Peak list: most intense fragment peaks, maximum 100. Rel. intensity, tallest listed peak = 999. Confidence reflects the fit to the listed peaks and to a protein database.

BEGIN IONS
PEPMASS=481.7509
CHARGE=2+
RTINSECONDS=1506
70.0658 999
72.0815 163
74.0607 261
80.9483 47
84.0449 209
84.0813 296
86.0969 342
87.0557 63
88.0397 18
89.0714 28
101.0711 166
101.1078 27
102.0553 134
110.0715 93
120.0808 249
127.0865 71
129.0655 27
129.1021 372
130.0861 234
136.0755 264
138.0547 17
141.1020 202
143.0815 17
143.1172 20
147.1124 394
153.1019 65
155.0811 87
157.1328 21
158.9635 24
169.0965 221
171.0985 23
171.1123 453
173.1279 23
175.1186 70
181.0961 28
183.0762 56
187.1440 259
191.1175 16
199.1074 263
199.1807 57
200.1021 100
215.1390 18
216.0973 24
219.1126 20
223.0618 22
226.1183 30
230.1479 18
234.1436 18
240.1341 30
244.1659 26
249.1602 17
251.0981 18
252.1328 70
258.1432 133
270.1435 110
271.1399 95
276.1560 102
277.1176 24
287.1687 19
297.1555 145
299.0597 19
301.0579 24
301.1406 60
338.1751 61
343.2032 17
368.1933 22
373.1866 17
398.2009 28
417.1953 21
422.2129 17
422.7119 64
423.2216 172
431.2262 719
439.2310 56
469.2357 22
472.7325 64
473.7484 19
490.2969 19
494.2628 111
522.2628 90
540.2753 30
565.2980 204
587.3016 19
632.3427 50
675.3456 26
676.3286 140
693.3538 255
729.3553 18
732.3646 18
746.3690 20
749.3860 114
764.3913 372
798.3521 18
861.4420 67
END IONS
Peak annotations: [(147.11, "y1 +K"), (276.16, "y2 +E"), (423.22, "y3 +F"), (494.26, "y4 +A"), (565.30, "y5 +A"), (693.35, "y6 +Q"), (764.39, "y7 +A"), (861.44, "y8 +P"), (431.23, "y8^2+"), (199.11, "b2 +TP"), (270.14, "b3 +A"), (398.20, "b4 +Q"), (469.24, "b5 +A"), (540.28, "b6 +A"), (129.10, "y1-H2O"), (130.09, "y1-NH3"), (258.14, "y2-H2O"), (675.35, "y6-H2O"), (676.33, "y6-NH3"), (338.18, "y6-H2O^2+"), (422.71, "y8-NH3^2+"), (181.10, "b2-H2O"), (252.13, "b3-H2O"), (522.26, "b6-H2O"), (74.06, "a1"), (171.11, "a2"), (141.10, "int. PA-CO"), (143.08, "int. AA"), (169.10, "int. PA"), (191.12, "int. AF-CO"), (200.10, "int. AQ"), (219.11, "int. AF"), (271.14, "int. AQA"), (277.12, "int. FE"), (297.16, "int. PAQ"), (368.19, "int. PAQA"), (439.23, "int. PAQAA"), (70.07, "P immonium"), (84.04, "E-H2O immonium"), (84.08, "K-NH3 immonium"), (101.07, "Q immonium"), (101.11, "K immonium"), (102.06, "E immonium"), (120.08, "F immonium")]
Peptide: TPAQAAFEK (99%)
Modifications: none | Calculated mass: 961.4869 Da | Precursor mass error: +0.4 ppm

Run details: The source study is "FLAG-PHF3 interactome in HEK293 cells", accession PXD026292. The sample is from Homo sapiens. Recorded for this sample: strain: HEK293T; material: cells (anti-FLAG immunoprecipitate); time: 48 h after transfection; extract: glycine eluate, trypsin digest. The proteins were cleaved with trypsin. Acquired on Q Exactive with HCD.